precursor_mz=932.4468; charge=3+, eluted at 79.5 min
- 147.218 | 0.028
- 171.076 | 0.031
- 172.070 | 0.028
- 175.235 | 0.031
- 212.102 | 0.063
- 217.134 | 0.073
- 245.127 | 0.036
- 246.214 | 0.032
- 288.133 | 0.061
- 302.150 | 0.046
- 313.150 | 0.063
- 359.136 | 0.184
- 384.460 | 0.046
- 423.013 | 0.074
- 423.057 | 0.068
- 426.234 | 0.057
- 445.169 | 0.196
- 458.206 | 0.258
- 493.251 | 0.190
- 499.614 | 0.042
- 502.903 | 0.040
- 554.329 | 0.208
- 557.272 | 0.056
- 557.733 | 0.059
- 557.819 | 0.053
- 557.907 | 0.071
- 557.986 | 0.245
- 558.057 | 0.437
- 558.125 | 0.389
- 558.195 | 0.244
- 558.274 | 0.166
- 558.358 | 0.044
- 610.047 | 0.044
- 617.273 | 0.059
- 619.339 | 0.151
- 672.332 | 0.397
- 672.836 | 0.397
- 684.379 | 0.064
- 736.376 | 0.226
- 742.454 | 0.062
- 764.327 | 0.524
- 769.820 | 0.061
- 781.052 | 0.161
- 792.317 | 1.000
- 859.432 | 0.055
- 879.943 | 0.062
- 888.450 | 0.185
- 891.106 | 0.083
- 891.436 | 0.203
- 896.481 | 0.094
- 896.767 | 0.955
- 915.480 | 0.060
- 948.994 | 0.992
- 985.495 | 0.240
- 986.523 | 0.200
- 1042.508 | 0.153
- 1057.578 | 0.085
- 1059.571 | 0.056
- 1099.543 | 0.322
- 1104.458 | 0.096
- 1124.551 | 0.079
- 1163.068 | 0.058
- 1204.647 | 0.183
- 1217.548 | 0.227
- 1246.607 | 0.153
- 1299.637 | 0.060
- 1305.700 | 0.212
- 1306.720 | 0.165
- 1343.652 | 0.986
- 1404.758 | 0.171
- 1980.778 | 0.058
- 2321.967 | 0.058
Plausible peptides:
  (ac)-QAFSMYEPGSALKPFGGPPGDELTTR (highly likely)
Error: -3.1 ppm
Explained intensity: 39%
Neutral mass: 2794.319 Da
Order not shown by the fragments: A2-E7, P8-L12, P19-D21, E22-R26
Peak identities: y19^2+ = 948.994, y13 = 1343.652, y13^2+ = 672.332, y13^2+ M+1 = 672.836, y11 = 1099.543, b4-18 = 458.206, y9 = 985.495, y14^2+ = 736.376, int PGSALK = 554.329, y9^2+ = 493.251, y8 = 888.450, y10 = 1042.508, y12 = 1246.607, y5 = 619.339, int GGP = 212.102, int PGSA = 313.150, int PGSAL = 426.234, int PFG = 302.150, b1 = 171.076

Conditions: The material is from Homo sapiens. Conditions of this sample: strain: NB4; material: cells; medium: RPMI-1640; method: label-free nanoLC-MS/MS, Q Exactive, Top10 HCD. The digestion used trypsin. MS2 fragmentation method: HCD.